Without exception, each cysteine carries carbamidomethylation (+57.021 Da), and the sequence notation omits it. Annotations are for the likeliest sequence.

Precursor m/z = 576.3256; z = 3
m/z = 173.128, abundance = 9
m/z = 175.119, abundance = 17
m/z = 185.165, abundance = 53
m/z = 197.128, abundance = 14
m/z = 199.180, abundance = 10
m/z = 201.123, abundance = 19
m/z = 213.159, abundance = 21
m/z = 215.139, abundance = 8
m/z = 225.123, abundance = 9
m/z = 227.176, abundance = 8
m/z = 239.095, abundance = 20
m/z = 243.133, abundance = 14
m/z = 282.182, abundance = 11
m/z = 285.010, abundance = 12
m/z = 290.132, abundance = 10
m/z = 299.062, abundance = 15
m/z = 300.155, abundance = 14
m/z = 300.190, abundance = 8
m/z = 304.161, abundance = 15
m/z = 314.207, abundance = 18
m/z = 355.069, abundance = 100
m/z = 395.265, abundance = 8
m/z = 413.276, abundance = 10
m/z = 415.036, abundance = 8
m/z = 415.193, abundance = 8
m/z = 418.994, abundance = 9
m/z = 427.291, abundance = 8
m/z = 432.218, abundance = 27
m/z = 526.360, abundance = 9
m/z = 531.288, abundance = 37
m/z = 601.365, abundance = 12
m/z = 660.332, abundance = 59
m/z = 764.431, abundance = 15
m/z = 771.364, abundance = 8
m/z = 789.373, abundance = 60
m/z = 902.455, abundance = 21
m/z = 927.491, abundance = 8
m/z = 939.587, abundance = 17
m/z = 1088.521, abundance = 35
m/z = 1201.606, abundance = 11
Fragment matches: {"y1": 175.119, "y2": 304.161, "y3": 432.218, "y4": 531.288, "y5": 660.332, "y6": 789.373, "y7": 902.455, "y9": 1088.521, "y10": 1201.606, "b2": 213.159, "b3": 300.190, "b4": 413.276, "b5": 526.360, "y3-NH3": 415.193, "y6-H2O": 771.364, "b3-H2O": 282.182, "b4-H2O": 395.265, "a2": 185.165, "SL-CO internal": 173.128, "LI-CO internal": 199.180, "SL internal": 201.123, "EL-CO internal": 215.139, "EL-H2O internal": 225.123, "LI internal": 227.176, "EL internal": 243.133, "LGE internal": 300.155, "SLI internal": 314.207, "SLIL internal": 427.291}
Sequence: LVSLILGELEEVQER, probability 0.99
Mods: none
Elemental formula: C76H131N19O26
Calculated monoisotopic mass: 1725.9513 Da
Error: +2.1 ppm
Intensity explained: 69%
Cleavages seen: 12 of 14
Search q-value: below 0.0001
From protein: Uncharacterized protein aq_1631 (aq_1631, O67553)
Residues: 55-69
Taxon: Aquifex aeolicus
Measured neutral mass: 1725.955 Da

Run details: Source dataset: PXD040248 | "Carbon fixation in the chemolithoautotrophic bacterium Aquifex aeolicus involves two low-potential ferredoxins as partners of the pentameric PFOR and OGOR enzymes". Sample source (organism): Aquifex aeolicus. Conditions of this sample: strain: VF5; material: cells; medium: SME mineral medium with thiosulfate under H2/CO2; time: late exponential phase; extract: total protein extract (5% SDS), S-Trap digestion. Enzyme: trypsin. Instrument: Q Exactive, HCD.